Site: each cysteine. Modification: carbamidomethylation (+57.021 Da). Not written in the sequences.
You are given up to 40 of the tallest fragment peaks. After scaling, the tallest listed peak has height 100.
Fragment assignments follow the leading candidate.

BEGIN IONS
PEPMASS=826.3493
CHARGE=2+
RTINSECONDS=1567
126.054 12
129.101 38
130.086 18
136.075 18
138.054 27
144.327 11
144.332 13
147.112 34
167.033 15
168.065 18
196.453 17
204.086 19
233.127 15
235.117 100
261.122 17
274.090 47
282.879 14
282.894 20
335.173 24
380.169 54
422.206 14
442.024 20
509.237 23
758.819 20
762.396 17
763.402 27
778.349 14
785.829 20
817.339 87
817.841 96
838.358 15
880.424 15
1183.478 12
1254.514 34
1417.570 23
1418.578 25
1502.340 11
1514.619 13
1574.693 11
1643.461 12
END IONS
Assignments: y1 at 147.11, y3 at 335.17, y4 at 422.21, y5 at 509.24, y8 at 838.36, y11 at 1183.48, y12 at 1254.51, y13 at 1417.57, y14 at 1514.62, b2 at 235.12, y1-H2O at 129.10, y1-NH3 at 130.09, y2-NH3 at 261.12, b3-H2O at 380.17, parent-H2O++ at 817.34, parent-NH3++ at 817.84, Y immonium at 136.08, y13 iso1 at 1418.58
Call: HPYATEDAEESSGMK - 0.99
Modified residues: none; Theoretical neutral mass: 1650.6832 Da; Intensity explained: 62%; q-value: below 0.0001; Protein match: Grainyhead-like transcription factor 1 (GRHL1, A0A671YQB3); Species: Sparus aurata; Order taken from the database: T5-D7, A8-E10, G13-M14

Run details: Taxonomy: Sparus aurata. Sample details: material: skin mucus; treatment: hypoxia. The peptides come from proteins digested with trypsin. Which instrument? Q Exactive.